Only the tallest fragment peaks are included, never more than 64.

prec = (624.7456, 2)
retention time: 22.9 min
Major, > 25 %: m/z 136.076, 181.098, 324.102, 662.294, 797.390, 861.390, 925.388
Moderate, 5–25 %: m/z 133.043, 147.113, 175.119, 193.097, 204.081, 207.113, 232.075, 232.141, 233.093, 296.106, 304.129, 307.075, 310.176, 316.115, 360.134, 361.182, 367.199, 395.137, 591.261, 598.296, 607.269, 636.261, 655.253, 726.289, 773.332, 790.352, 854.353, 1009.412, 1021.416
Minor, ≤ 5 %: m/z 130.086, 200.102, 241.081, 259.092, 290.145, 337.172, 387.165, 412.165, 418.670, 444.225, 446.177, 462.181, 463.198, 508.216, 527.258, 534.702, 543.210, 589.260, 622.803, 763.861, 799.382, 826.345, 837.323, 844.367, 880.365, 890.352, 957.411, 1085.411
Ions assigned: y(1) +R = 175.119, y(2) +G = 232.141, y(3) +E = 361.182, y(4) +M[Oxidation] = 508.216, y(5) +M[Oxidation] = 655.253, y(6) +A = 726.289, y(7) +Q = 854.353, y(8) +A = 925.388, y(8)^2 = 463.198, y(9) +C[Carbamidomethyl] = 1085.411, y(9)^2 = 543.210, b(2) +YC[Carbamidomethyl] = 324.102, b(3) +A = 395.137, y(6)-CH4SO = 662.294, y(7)-CH4SO = 790.352, y(7)-NH3 = 837.323, y(7)-H2O^2 = 418.670, y(8)-CH4SO = 861.390, y(9)-CH4SO = 1021.416, y(9)-NH3^2 = 534.702, a(2) = 296.106, internal-C[Carbamidomethyl]AQ = 360.134, imm(C(cam)) = 133.043, imm(Y) = 136.076
Candidate peptides: {"YC[Carbamidomethyl]AQAM[Oxidation]M[Oxidation]EGR": "99%"}
Chemical formula: C48H77N15O18S3; Precursor error: +2.7 ppm; Matched intensity: 53%; Bond coverage: 9 of 9; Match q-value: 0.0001; Species: Bombyx mori; Stretches of unproven order: none

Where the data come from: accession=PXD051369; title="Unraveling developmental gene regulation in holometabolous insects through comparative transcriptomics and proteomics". The sample is from Bombyx mori. Conditions of this sample: material: whole animal; time: pupa, day 3 post-pupation; stage: pupa. enzyme=trypsin. Run on Orbitrap Exploris 480, fragmented with HCD.